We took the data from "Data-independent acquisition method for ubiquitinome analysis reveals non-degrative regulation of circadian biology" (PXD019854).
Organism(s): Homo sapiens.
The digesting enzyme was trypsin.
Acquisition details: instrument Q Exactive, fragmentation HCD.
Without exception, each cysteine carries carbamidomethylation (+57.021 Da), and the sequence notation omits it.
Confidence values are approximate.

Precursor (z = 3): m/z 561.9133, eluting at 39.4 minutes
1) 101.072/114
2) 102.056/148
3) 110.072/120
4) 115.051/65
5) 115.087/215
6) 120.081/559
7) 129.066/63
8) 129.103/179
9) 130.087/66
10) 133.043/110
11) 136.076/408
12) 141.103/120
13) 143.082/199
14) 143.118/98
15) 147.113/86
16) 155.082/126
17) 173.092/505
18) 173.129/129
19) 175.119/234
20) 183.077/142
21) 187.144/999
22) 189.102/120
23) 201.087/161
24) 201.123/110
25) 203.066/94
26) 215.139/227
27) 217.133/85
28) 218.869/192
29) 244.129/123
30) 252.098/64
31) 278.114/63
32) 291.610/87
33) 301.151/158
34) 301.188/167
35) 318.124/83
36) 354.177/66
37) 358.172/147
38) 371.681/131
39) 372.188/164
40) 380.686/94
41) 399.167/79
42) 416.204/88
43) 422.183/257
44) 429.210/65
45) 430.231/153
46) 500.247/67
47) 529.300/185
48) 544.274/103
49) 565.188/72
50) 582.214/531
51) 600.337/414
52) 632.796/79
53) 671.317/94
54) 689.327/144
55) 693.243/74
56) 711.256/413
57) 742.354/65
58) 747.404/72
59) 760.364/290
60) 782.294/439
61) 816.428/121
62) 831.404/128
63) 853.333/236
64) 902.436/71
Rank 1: K[GG]DPFSAAAAECSCR, 0.99
PTMs: a diglycine remnant of ubiquitin on K1; Formula: C67H106N22O25S2; Error: +2.4 ppm; Explained intensity: 41%; Bond coverage: 9 of 13; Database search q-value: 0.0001; Species: Homo sapiens; Order not fixed by the main ion series: K1-D2, P3-S5, S12-C13
What each peak is: E immonium = 102.056, F immonium = 120.081, C(cam) immonium = 133.043, y1 = 175.119, y4^2 = 291.610, SAAA internal = 301.151, y2-17 = 318.124, b2 = 358.172, b6-18^2 = 371.681, b6^2 = 380.686, b7^2 = 416.204, y3 = 422.183, y4-17 = 565.188, y4 = 582.214, b5-18 = 671.317, b5 = 689.327, y5-18 = 693.243, y5 = 711.256, b6-18 = 742.354, b6 = 760.364, y6 = 782.294, b7 = 831.404, y7 = 853.333, b8 = 902.436